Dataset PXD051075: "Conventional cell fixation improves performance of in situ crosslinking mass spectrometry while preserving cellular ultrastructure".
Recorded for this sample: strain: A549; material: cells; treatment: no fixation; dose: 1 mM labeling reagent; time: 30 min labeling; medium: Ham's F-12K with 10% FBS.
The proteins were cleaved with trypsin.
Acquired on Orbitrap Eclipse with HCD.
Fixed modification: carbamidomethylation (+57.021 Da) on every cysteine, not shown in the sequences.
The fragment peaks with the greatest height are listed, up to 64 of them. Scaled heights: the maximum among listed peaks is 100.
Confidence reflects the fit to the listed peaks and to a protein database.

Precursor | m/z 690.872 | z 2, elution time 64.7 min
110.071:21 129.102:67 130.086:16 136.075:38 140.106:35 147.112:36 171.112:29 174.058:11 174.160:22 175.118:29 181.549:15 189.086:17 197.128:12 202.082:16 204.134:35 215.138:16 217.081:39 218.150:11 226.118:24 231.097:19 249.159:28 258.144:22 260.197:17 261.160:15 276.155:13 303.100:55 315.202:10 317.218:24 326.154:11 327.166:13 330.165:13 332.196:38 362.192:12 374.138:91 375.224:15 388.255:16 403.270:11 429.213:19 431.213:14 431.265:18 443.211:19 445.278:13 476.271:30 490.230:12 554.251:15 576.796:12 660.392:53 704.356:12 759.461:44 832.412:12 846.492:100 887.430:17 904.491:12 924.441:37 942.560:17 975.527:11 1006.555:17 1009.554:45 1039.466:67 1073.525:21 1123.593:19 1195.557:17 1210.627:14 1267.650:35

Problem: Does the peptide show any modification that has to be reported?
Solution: Yes (propionylation on K8).

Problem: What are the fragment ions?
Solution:
y1 +K: 147.112
y2 +E: 276.155
y3 +V: 375.224
y4 +T: 476.271
y5 +K[+56.0262]: 660.392
y6 +V: 759.461
y7 +S: 846.492
y8 +Y: 1009.554
y9 +N: 1123.593
y10 +S: 1210.627
y11 +G: 1267.650
b2 +IG: 171.112
b3 +S: 258.144
y1-H2O: 129.102
y1-NH3: 130.086
internal TVE: 330.165
imm Y: 136.075

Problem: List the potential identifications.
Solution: IGSNYSVK[+56.0262]TVEK
Match confidence: 0.90

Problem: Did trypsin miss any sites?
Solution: No, none.

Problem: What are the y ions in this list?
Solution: y1, y2, y3, y4, y5, y6, y7, y8, y9, y10 and y11.